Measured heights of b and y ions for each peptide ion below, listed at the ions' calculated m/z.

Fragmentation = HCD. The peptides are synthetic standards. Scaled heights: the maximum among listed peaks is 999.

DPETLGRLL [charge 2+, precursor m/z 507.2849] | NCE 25
132.102 599 y1
213.087 450 b2
245.186 240 y2
342.130 500 b3
385.196 190 b7^2
401.287 70 y3
443.177 280 b4
449.771 460 y8^2
458.309 969 y4
556.261 70 b5
571.393 769 y5
672.440 999 y6
769.384 100 b7
801.483 579 y7
882.468 160 b8

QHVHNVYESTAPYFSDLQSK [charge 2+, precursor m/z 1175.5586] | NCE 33
234.145 270 y2
266.125 280 b2
362.203 170 y3
365.193 340 b3
475.287 360 y4
502.252 60 b4
590.314 170 y5
598.278 140 b10^2
616.295 140 b5
677.346 320 y6
715.363 130 b6
824.415 240 y7
878.427 40 b7
938.418 40 b16^2
987.478 50 y8
993.466 150 y17^2
1007.469 40 b8
1084.531 999 y9
1111.529 50 y19^2
1155.568 200 y10
1256.616 60 y11
1266.586 160 b11
1343.648 150 y12
1472.690 100 y13
1635.754 110 y14

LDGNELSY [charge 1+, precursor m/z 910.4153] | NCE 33
182.081 71 y1
229.118 309 b2
269.113 166 y2
286.140 178 b3
400.183 345 b4
529.225 999 b5
625.283 143 y5
642.309 166 b6
729.341 95 b7

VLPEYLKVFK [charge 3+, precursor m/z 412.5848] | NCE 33
147.113 493 y1
197.128 12 y3^2
213.160 345 b2
294.181 579 y2
393.250 419 y3
399.250 37 y6^2
463.771 37 y7^2
512.297 999 y8^2
521.345 382 y4
568.839 37 y9^2
797.492 851 y6
926.535 691 y7
1023.587 49 y8